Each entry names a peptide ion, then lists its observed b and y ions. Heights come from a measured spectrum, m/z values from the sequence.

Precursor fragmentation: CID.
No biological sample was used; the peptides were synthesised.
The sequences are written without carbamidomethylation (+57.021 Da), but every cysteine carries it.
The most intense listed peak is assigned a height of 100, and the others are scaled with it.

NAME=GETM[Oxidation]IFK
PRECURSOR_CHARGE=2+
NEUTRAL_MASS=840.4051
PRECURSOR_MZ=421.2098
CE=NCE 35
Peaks
[147.113,9] = y1
[187.071,32] = b2
[294.181,23] = y2
[328.178,9] = y5^2
[392.699,9] = y6^2
[407.265,5] = y3
[548.238,18] = b5
[554.301,9] = y4
[655.348,100] = y5
[695.307,27] = b6

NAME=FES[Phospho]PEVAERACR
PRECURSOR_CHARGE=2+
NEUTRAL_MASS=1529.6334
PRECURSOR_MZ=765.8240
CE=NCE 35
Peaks
[277.118,1] = b2
[406.187,3] = y3
[431.222,5] = y7^2
[495.743,7] = y8^2
[544.269,100] = y9^2
[562.288,8] = y4
[563.234,1] = b9^2
[627.768,9] = y10^2
[670.212,3] = b5
[678.768,1] = b11^2
[691.330,4] = y5
[692.290,1] = y11^2
[861.436,4] = y7
[1125.461,1] = b9
[1196.498,1] = b10

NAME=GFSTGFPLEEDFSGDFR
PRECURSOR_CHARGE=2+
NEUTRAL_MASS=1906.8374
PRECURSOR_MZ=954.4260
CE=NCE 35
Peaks
[292.129,1] = b3
[322.187,10] = y2
[437.214,1] = y3
[494.236,5] = y4
[551.228,2] = y9^2
[581.268,6] = y5
[597.267,10] = b6
[656.296,8] = y11^2
[728.336,5] = y6
[729.830,6] = y12^2
[758.341,3] = y13^2
[807.404,4] = b8
[808.865,8] = y14^2
[843.363,10] = y7
[852.381,22] = y15^2
[936.446,28] = b9
[972.406,12] = y8
[1065.489,2] = b10
[1101.448,7] = y9
[1180.516,4] = b11
[1214.532,3] = y10
[1311.585,100] = y11
[1327.584,3] = b12
[1414.616,1] = b13
[1458.654,5] = y12
[1515.675,3] = y13
[1586.665,6] = b15

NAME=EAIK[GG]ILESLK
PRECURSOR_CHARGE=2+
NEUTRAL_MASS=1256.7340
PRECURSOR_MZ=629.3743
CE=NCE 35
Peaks
[201.087,11] = b2
[260.197,12] = y2
[295.181,3] = y5^2
[314.171,11] = b3
[347.229,71] = y3
[391.742,3] = b6^2
[456.263,7] = b7^2
[472.792,57] = y7^2
[476.271,77] = y4
[529.334,100] = y8^2
[556.309,18] = b4
[564.853,20] = y9^2
[589.356,98] = y5
[669.393,17] = b5
[702.440,84] = y6
[782.477,23] = b6
[911.520,29] = b7
[944.578,39] = y7
[998.552,12] = b8
[1057.662,7] = y8
[1111.636,35] = b9
[1128.699,4] = y9

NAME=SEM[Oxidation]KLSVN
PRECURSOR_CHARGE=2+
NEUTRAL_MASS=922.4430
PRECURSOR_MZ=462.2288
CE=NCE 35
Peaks
[133.061,9] = y1
[217.082,43] = b2
[232.129,11] = y2
[319.161,9] = y3
[346.668,3] = b6^2
[354.191,9] = y6^2
[364.117,11] = b3
[396.202,3] = b7^2
[418.713,9] = y7^2
[432.245,11] = y4
[492.212,6] = b4
[560.340,17] = y5
[605.296,11] = b5
[692.328,20] = b6
[707.376,100] = y6
[791.397,63] = b7

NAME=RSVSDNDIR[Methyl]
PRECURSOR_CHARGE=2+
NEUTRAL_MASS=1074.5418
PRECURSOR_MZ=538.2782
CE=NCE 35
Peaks
[189.135,10] = y1
[302.219,77] = y2
[343.209,2] = b3
[417.246,1] = y3
[430.241,2] = b4
[531.289,27] = y4
[545.268,22] = b5
[646.315,1] = y5
[733.348,3] = y6
[774.338,100] = b7
[832.416,2] = y7
[887.422,13] = b8
[919.448,8] = y8

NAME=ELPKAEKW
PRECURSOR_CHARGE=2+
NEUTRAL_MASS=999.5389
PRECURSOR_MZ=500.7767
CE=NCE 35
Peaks
[205.097,17] = y1
[243.134,9] = b2
[267.140,3] = y4^2
[331.187,1] = y5^2
[333.192,7] = y2
[334.684,1] = b6^2
[379.713,100] = y6^2
[398.732,3] = b7^2
[436.255,17] = y7^2
[462.235,3] = y3
[468.282,3] = b4
[533.272,11] = y4
[539.319,1] = b5
[661.367,5] = y5
[668.361,5] = b6
[758.420,65] = y6
[796.456,19] = b7